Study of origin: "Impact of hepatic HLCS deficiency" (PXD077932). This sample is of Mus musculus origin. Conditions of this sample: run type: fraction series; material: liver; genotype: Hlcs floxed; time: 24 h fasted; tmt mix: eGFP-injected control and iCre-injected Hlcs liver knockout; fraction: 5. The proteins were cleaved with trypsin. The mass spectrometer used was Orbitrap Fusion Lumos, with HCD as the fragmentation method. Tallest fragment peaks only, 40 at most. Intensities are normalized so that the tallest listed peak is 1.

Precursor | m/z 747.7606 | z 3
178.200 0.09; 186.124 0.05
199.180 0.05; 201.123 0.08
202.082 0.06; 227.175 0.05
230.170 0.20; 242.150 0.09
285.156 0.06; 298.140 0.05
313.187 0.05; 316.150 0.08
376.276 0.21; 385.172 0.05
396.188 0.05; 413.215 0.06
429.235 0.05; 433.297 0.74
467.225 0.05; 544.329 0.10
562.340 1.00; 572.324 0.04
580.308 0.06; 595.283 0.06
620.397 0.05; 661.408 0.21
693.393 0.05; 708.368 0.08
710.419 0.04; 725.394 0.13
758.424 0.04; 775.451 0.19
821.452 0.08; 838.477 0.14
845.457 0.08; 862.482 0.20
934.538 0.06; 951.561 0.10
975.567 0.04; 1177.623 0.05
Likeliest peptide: LQNGLQALLISDLSNVEGK(+229.16)
Conf.: 99%
Chemical formula: C95[13C]4H170N25[15N]O32 | Monoisotopic mass: 2240.2579 Da | Intensity explained: 91% | Bonds covered: 13 of 18 | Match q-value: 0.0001 | Protein: Nardilysin (Nrdc, Q8BHG1) | Residues: 115-133 | Protein's organism: Mus musculus | Precursor neutral mass: 2240.260 Da | Residues the ladder does not order: L1-Q2, N3-G4, L5-A7, S11-D12
Annotation: 199.180 = int(LL-CO) | 201.123 = int(IS) | 202.082 = int(SN) | 227.175 = int(LL) | 230.170 = cleaved tag | 242.150 = b2 | 285.156 = int(NGL) | 298.140 = int(ISD-H2O) | 313.187 = int(LQA) | 316.150 = int(ISD) | 376.276 = y1 | 396.188 = b4-NH3 | 413.215 = b4 | 429.235 = int(LISD) | 433.297 = y2 | 544.329 = y3-H2O | 562.340 = y3 | 580.308 = y9-H2O(2+) | 661.408 = y4 | 693.393 = y11-H2O(2+) | 708.368 = b7-NH3 | 725.394 = b7 | 758.424 = y5-NH3 | 775.451 = y5 | 821.452 = b8-NH3 | 838.477 = b8 | 845.457 = y6-NH3 | 862.482 = y6 | 934.538 = b9-NH3 | 951.561 = b9 | 975.567 = y7 | 1177.623 = y9